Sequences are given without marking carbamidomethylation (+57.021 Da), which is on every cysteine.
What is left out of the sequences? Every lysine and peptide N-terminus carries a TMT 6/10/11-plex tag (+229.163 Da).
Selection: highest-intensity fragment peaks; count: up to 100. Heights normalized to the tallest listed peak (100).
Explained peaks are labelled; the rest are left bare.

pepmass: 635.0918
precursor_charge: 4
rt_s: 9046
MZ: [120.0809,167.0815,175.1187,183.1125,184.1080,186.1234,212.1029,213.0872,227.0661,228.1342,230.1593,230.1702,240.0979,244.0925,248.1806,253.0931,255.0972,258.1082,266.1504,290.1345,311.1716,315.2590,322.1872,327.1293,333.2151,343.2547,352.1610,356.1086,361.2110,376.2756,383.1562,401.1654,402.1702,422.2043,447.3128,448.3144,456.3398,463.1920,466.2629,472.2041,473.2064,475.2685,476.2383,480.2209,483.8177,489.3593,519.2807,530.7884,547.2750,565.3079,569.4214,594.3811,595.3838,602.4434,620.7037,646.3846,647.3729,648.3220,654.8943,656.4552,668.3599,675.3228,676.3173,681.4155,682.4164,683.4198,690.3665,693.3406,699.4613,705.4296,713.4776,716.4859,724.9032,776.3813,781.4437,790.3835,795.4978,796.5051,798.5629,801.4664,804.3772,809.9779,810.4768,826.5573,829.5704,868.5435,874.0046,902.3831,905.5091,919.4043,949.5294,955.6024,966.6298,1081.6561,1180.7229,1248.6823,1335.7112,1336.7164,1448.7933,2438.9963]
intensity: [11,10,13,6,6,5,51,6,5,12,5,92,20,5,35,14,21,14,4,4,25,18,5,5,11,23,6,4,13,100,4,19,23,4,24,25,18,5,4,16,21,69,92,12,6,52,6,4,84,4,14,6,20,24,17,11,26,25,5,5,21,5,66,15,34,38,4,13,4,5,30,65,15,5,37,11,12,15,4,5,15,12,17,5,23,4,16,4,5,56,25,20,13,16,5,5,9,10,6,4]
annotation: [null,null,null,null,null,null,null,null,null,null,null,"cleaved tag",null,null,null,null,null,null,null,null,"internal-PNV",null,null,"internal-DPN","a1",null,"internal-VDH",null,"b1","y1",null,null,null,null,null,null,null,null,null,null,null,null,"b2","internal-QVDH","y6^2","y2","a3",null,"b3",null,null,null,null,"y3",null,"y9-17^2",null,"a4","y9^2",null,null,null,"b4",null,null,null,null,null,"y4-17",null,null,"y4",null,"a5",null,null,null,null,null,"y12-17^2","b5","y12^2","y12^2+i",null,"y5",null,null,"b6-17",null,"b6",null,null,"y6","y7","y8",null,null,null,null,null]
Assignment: MDAEQDPNVQVDHLNLLK (99%)
Precursor error: +0.8 ppm | Bond coverage: 15 of 17 | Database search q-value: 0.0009 | Protein's organism: Homo sapiens | Precursor neutral mass: 2536.338 Da | Residues the ladder does not order: P7-V9

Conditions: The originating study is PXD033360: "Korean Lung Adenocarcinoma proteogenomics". Sampled organism(s): Homo sapiens. Digestion protease: trypsin. The instrument in this experiment was Q Exactive; ions were fragmented by HCD.